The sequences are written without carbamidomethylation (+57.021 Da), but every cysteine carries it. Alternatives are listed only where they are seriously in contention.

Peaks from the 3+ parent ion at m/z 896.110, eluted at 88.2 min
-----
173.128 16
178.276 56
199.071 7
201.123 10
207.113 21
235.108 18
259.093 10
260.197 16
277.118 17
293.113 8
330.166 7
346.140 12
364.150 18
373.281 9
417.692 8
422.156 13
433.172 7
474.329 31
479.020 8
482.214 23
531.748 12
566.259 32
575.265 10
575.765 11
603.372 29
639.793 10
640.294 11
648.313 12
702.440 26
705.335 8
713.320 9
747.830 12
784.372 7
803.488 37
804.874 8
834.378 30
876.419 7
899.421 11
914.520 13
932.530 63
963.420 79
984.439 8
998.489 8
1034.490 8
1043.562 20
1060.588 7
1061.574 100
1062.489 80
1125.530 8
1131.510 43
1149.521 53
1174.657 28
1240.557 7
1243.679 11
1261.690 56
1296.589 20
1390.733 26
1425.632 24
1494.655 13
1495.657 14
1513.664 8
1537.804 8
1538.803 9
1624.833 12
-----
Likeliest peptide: RISM(+15.99)GSGEEVSFESLQ(+0.98)ETVETLLK [almost certain]
Formula: C114H188N28O44S; Share of listed intensity explained: 89%; Bonds covered: 17 of 23; From protein: Mitochondrial morphogenesis protein SLD7 (SLD7, Q08457); Protein positions: 229-252; Protein's organism: Saccharomyces cerevisiae; Order not fixed by the main ion series: R1-S6, L23-K24
Fragment matches: 173.128 IS-CO internal, 201.123 IS internal, 207.113 SF-CO internal, 235.108 SF internal, 259.093 EE internal, 260.197 y2, 277.118 FE internal, 330.166 ESL internal, 346.140 SFE-H2O internal, 364.150 SFE internal, 373.281 y3, 417.692 b8^2, 474.329 y4, 482.214 b9^2, 531.748 b10^2, 566.259 b11-H2O^2, 575.265 b11^2, 575.765 b11^2 13C, 603.372 y5, 639.793 b12-H2O^2, 640.294 b12-H2O^2 13C, 648.313 b6, 702.440 y6, 705.335 b7, 713.320 b13^2, 747.830 b14-H2O^2, 803.488 y7, 834.378 b8, 899.421 b9-CH4SO, 914.520 y8-H2O, 932.530 y8, 963.420 b9, 984.439 b18-NH3^2, 998.489 b10-CH4SO, 1034.490 a10, 1043.562 y9-H2O, 1061.574 y9, 1062.489 b10, 1131.510 b11-H2O, 1149.521 b11, 1174.657 y10, 1243.679 y11-H2O, 1261.690 y11, 1296.589 b12, 1390.733 y12, 1425.632 b13, 1494.655 b14-H2O, 1495.657 b14-H2O 13C, 1537.804 y13, 1538.803 y13 13C, 1624.833 y14

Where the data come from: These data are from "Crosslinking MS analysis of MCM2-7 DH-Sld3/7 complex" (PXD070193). The sample is from Saccharomyces cerevisiae. Sample details: run type: fraction series; material: purified MCM2-7 double hexamer-Sld3/Sld7 protein complex; treatment: BS3 crosslinking; dose: 5 mM BS3; extract: tryptic peptides, size exclusion enriched crosslinked peptides; fraction: SEC fraction 7. Protease: trypsin. Instrument of acquisition: Orbitrap Fusion Lumos.